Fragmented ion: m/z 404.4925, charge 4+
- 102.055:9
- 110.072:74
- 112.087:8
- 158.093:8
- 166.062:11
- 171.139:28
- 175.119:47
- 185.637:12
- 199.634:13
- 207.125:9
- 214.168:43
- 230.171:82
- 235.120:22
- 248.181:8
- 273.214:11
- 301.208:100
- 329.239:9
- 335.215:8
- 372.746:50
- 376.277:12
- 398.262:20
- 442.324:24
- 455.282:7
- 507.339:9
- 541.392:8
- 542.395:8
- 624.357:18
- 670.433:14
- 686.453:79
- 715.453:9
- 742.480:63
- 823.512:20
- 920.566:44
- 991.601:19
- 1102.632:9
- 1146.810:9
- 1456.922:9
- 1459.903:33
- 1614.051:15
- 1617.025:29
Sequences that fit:
#1 (tmt)-APPEAPHPGK(tmt)R - 99%
Elemental formula: C67[13C]8H121N19[15N]2O18
Precursor mass error: +0.1 ppm
Intensity explained: 58%
Protein: AF4/FMR2 family member 1 (AFF1, P51825)
Protein positions: 573-583
Taxon: Homo sapiens
Precursor neutral mass: 1613.941 Da
Residues the ladder does not order: P3-E4, P8-K10
Fragment ions:
301.208 b1
230.171 tag ion
686.453 y4
110.072 imm. H
175.119 y1
920.566 y6
235.120 int(PH)
823.512 y5
398.262 b2
991.601 y7
624.357 b4
273.214 a1
1102.632 y8-H2O
207.125 int(PH-CO)
102.055 imm. E
158.093 y1-NH3
112.087 imm. R-NH3
335.215 y4-NH3²⁺

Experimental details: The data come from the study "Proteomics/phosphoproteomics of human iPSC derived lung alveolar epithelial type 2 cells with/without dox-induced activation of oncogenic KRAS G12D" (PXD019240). Taxonomy: Homo sapiens. Recorded for this sample: strain: iPSC line with NKX2-1 GFP and SFTPC tdTomato reporters; material: iPSC-derived alveolar epithelial type 2 cells; genotype: doxycycline-inducible KRAS G12D in AAVS1; extract: whole proteome; tmt mix: doxycycline vs vehicle. Digestion: trypsin. Run on Q Exactive HF-X. Multiply charged fragments may be listed at their singly charged m/z, since the data were charge-deconvoluted.